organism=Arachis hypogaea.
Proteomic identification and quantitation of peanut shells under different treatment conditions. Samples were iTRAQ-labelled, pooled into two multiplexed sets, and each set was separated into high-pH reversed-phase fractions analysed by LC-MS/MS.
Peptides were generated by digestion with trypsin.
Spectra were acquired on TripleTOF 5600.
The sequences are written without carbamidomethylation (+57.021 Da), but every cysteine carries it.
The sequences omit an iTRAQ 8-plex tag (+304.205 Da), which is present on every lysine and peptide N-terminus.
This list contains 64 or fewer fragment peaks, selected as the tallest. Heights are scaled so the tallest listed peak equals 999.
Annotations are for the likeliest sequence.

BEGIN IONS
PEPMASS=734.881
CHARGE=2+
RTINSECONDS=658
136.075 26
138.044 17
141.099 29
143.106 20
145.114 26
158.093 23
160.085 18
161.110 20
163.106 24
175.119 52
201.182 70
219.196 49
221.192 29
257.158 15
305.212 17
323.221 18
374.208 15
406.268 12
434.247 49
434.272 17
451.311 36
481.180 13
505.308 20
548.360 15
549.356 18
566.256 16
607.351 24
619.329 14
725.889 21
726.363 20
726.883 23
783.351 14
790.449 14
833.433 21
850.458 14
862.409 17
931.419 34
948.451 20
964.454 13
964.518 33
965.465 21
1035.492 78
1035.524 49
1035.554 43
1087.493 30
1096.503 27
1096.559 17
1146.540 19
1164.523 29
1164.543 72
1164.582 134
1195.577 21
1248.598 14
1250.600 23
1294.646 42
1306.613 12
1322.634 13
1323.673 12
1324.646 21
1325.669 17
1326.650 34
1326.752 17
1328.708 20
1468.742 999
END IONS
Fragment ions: y1 (175.119), b1 (434.247), y9 (1035.524), b9 (1294.646), b6-H2O (931.419), b7 (1096.503), y5 (607.351), y1-NH3 (158.093), precursor-H2O(2+) (725.889), b8 (1195.577), precursor-NH3(2+) (726.363), intact tag (305.212), b5 (862.409), y2-NH3 (257.158), y7 (850.458), b3 (619.329), a1 (406.268)
Best candidate: EANNESFVVR
P(correct): 0.90
Modified residues: only the fixed ones | Formula: C56[13C]7H101N18[15N]O21 | Calculated monoisotopic mass: 1467.7625 Da | Explained intensity: 17% | Bond coverage: 6 of 9 | Order taken from the database: A2-N3, N4-E5, S6-F7